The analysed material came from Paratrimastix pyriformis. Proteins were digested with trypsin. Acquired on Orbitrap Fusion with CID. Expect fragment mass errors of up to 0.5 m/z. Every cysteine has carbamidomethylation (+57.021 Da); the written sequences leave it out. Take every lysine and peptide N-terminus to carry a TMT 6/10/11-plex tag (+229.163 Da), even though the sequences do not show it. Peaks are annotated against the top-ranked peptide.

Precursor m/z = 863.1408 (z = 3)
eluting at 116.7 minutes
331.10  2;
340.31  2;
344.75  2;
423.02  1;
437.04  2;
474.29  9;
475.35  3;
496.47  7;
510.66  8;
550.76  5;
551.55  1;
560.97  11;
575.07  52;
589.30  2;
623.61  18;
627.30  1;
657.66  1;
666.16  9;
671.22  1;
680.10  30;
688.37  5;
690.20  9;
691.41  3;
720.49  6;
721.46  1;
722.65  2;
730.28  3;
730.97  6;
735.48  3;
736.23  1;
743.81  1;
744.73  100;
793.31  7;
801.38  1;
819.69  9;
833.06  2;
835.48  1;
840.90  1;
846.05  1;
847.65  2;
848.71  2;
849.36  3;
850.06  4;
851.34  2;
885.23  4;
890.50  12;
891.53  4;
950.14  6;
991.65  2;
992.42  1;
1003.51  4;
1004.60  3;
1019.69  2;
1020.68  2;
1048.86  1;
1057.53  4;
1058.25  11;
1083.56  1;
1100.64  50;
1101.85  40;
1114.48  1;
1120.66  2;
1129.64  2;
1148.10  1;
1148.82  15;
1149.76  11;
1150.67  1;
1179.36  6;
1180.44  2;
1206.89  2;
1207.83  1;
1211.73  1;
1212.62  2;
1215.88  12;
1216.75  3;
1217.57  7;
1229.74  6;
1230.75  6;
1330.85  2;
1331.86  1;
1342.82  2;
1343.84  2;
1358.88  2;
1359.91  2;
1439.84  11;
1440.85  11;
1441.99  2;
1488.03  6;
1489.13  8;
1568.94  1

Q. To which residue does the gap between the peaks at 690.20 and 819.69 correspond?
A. That is a gap of 129.49, so it matches glutamate (E) (residue mass 129.04).

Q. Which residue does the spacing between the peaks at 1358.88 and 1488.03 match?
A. The separation is 129.15, consistent with glutamate (E) at residue mass 129.04.

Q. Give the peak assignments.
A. 744.73 = b9^2+, 575.07 = b6^2+, 1100.64 = y10, 680.10 = b8^2+, 623.61 = b7^2+, 1148.82 = b6, 890.50 = y8, 1149.76 = b6 M+1, 1439.84 = y13, 1440.85 = y13 M+1, 690.20 = y6, 819.69 = y7, 474.29 = y4, 793.31 = b10^2+, 1488.03 = b9, 1229.74 = y11, 720.49 = y13^2+, 1230.75 = y11 M+1, 688.37 = b2, 891.53 = y8 M+1, 1003.51 = y9, 885.23 = b12^2+, 1004.60 = y9 M+1, 475.35 = y4 M+1, 1019.69 = b5, 589.30 = y5, 1358.88 = b8, 1359.91 = b8 M+1

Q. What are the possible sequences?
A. TKPSFEPLEPLAETDLEGR
Confidence: near certain